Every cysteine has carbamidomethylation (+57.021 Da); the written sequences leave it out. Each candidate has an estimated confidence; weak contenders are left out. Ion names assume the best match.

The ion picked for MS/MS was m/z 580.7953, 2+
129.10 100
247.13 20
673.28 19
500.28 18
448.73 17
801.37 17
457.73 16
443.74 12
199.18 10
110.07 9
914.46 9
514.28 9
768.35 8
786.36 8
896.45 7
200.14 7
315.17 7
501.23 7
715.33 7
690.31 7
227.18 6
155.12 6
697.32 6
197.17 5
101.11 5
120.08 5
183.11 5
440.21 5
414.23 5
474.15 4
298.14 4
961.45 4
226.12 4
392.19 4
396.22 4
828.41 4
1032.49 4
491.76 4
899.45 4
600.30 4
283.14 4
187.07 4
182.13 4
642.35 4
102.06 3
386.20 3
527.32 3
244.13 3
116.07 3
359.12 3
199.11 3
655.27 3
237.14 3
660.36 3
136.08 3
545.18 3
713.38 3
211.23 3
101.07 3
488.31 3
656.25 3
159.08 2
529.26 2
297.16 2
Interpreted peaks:
247.13,y2
673.28,b7
448.73,b9-H2O 2+
801.37,b8
457.73,b9 2+
914.46,b9
514.28,b10 2+
896.45,b9-H2O
200.14,b2
315.17,b3
501.23,b5
101.11,a1
183.11,b2-NH3
414.23,internal GDKL
298.14,b3-NH3
961.45,y9
392.19,b8-H2O 2+
828.41,y8-H2O
1032.49,y10
182.13,b2-H2O
642.35,y6-H2O
386.20,b4
359.12,internal DADG
655.27,b7-H2O
660.36,y6
488.31,y4
656.25,b7-NH3
297.16,b3-H2O
Match: KADADGDKLLN[Deamidated]
Estimated probability: 0.99
Mods: deamidation on N11
Elemental formula: C48H81N13O20
Theoretical neutral mass: 1159.5721 Da
Share of listed intensity explained: 41%
Neutral mass: 1159.576 Da

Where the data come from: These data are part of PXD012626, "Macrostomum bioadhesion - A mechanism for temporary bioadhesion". Organism of origin: Macrostomum lignano. The digesting enzyme was Lys-N. Data were collected with HCD fragmentation on Q Exactive.